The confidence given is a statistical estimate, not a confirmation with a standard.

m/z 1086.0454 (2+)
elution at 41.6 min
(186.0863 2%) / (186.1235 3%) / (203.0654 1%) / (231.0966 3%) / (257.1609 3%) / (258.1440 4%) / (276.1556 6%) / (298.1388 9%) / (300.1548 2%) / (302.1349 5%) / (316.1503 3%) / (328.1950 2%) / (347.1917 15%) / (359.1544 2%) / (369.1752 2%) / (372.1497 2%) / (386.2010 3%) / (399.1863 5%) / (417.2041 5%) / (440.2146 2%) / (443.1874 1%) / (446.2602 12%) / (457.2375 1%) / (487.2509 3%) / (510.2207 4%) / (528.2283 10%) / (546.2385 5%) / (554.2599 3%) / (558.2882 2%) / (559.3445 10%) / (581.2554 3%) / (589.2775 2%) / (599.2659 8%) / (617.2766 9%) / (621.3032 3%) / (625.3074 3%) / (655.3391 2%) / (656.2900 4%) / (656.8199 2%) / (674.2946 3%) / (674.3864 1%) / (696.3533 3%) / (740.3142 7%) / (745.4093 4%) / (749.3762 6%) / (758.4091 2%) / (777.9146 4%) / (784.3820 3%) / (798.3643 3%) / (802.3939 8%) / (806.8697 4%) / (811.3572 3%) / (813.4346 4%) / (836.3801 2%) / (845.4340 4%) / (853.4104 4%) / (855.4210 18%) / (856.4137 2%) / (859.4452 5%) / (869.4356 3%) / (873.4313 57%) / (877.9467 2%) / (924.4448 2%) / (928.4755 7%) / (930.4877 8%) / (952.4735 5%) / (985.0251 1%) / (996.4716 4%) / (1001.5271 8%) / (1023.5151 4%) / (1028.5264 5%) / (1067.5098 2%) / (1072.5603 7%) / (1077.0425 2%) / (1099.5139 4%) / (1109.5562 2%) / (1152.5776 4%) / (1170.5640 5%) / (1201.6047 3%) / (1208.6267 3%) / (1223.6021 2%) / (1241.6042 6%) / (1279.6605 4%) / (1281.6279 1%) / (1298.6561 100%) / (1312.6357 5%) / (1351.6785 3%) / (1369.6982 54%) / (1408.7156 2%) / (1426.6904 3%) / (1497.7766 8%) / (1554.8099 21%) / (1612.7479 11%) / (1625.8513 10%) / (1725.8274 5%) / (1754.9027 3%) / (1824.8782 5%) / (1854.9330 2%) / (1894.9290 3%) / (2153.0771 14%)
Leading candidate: DSITEAGKAPEAAANADIVAEK
Confidence: near certain, 99%
Mods: none
Calculated monoisotopic mass: 2170.0754 Da
Mass error: +0.4 ppm
Share of listed intensity explained: 86%
Backbone bonds with an ion: 19 of 21
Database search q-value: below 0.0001
Measured neutral mass: 2170.076 Da
Residues whose order the peaks leave open: A16-D17, E21-K22
Assigned peaks: int(AN) (186.09), int(GK) (186.12), b2 (203.07), int(TE) (231.10), int(AGK) (257.16), y2-H2O (258.14), y2 (276.16), b3-H2O (298.14), int(ADI) (300.15), int(TEA) (302.13), b3 (316.15), int(AGKA) (328.20), y3 (347.19), int(TEAG) (359.15), int(APEA) (369.18), int(ANAD) (372.15), int(EAGK) (386.20), b4-H2O (399.19), b4 (417.20), int(PEAAA) (440.21), y4 (446.26), b5-H2O (528.23), b5 (546.24), int(PEAAAN) (554.26), y5 (559.34), b6-H2O (599.27), b6 (617.28), b13(2+) (621.30), b7-H2O (656.29), b14(2+) (656.82), b7 (674.29), y7 (745.41), y16(2+) (777.91), b8-H2O (784.38), b17-NH3(2+) (798.36), b8 (802.39), b17(2+) (806.87), y17(2+) (813.43), a9 (845.43), b9-H2O (855.42), b9-NH3 (856.41), y8 (859.45), y18-NH3(2+) (869.44), b9 (873.43), y18(2+) (877.95), y19(2+) (928.48), y9 (930.49), b10-H2O (952.47), y20(2+) (985.03), y10 (1001.53), y21(2+) (1028.53), y11 (1072.56), precursor-H2O(2+) (1077.04), b11 (1099.51), b12 (1170.56), y12 (1201.60), b13-H2O (1223.60), b13 (1241.60), y13-NH3 (1281.63), y13 (1298.66), b14 (1312.64), y14-H2O (1351.68), y14 (1369.70), b15 (1426.69), y15 (1497.78), y16 (1554.81), b17 (1612.75), y17 (1625.85), b18 (1725.83), y18 (1754.90), b19 (1824.88)

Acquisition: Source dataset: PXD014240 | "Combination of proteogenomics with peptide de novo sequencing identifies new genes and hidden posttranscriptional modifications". Taxon: Sordaria macrospora. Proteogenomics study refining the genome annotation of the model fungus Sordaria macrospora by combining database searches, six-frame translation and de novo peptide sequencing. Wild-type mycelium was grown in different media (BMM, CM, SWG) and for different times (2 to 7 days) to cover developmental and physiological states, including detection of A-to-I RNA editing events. Experimental condition: strain: R19027 (wild type); genotype: wild type; genome: PRJNA391581; material: mycelium; time: 7 days; medium: BMM liquid medium; method: trypsin digestion, pH 8. Proteins were digested with trypsin.